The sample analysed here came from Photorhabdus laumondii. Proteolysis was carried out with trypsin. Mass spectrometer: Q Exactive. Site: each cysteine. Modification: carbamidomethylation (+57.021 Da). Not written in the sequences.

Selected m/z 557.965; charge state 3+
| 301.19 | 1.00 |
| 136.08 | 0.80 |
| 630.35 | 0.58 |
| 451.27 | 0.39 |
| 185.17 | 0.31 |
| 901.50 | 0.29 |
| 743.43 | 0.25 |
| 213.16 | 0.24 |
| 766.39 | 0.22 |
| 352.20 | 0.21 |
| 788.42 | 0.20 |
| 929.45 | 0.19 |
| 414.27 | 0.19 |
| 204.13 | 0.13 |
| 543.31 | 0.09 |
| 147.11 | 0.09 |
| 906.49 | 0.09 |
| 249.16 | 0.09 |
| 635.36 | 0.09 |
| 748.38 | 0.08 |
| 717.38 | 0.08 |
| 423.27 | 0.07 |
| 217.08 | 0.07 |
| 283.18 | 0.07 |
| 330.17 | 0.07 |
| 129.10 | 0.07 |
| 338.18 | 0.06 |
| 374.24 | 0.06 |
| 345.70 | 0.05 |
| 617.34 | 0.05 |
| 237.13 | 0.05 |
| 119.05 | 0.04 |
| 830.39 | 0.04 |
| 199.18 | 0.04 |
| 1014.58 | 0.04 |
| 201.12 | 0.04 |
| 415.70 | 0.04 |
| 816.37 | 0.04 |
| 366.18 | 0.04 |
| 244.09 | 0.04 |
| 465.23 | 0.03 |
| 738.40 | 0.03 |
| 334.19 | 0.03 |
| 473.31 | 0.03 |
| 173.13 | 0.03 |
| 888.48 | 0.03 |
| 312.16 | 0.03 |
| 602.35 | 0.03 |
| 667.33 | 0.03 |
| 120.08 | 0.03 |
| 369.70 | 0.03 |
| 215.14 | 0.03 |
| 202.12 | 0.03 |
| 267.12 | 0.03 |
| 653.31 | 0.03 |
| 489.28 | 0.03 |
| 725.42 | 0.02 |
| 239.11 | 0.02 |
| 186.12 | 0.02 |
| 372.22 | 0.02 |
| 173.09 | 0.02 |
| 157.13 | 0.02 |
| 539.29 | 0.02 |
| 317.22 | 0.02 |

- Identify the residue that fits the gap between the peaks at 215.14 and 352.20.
  Gap: 137.06 | Match: histidine (H) | Residue mass: 137.06

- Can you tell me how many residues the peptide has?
  Length: 15 residues.

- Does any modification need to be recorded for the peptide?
  No reportable modification.

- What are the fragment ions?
  y1-18 129.10 | imm(Y) 136.08 | y1 147.11 | internal LS-28 173.13 | y2-18 186.12 | internal LS 201.12 | y2 204.13 | b2 215.14 | internal SE 217.08 | internal HV 237.13 | internal TH 239.11 | y3-18 283.18 | y3 301.19 | internal LSE-18 312.16 | internal LSE 330.17 | b3-18 334.19 | internal THV 338.18 | b3 352.20 | y7^2 372.22 | y4 414.27 | a4 423.27 | b4 451.27 | b8^2 465.23 | y5 543.31 | b6-18 617.34 | y6 630.35 | b6 635.36 | y7-18 725.42 | a7 738.40 | y7 743.43 | b7-18 748.38 | b7 766.39 | y8-18 888.48 | y8 906.49 | b8 929.45

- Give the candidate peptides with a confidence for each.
  ITHVPSMYLSELPGK, probability 99%
Likely also present: VLLADEVGLGK [z=2] - b2 213.16 | y3 317.22 | y4 374.24 | y5 473.31 | y6 602.35 | y7 717.38 | y8 788.42 | y9 901.50 | y10 1014.58